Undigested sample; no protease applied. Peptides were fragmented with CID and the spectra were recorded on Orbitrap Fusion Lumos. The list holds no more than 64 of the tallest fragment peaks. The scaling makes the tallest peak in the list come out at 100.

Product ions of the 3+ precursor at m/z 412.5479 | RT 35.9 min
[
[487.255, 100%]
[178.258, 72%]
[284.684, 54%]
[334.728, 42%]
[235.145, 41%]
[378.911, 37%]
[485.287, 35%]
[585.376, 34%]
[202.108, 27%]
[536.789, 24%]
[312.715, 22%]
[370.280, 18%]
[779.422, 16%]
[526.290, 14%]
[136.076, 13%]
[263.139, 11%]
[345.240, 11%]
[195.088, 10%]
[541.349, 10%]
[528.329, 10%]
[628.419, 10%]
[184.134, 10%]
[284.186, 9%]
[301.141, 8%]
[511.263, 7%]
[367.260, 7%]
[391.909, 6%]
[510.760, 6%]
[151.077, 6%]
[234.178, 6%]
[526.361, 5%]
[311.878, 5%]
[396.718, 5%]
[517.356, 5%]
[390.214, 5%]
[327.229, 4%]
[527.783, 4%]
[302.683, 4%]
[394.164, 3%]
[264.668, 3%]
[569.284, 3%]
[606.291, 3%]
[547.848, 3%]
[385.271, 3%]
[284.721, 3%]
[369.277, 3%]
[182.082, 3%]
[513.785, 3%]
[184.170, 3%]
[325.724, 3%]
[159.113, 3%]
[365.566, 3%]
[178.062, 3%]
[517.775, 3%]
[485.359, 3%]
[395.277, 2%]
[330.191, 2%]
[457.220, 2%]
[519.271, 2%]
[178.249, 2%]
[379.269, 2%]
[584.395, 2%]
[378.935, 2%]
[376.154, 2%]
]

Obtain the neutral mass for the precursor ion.
1234.622 Da. Working: subtract the proton mass 1.00728 from the m/z, then multiply by 3.

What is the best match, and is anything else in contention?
{"YVGHPLHLHY": "very high"}

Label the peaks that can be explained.
182.082 y1
569.284 y4
779.422 y6
390.214 y6(2+)
487.255 y8(2+)
536.789 y9(2+)
263.139 b2
457.220 b4
527.783 b9(2+)
235.145 a2
136.076 imm(Y)

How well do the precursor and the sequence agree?
Calc. m/z 412.5489, error -2.3 ppm.

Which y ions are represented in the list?
y1, y4, y6, y8 and y9.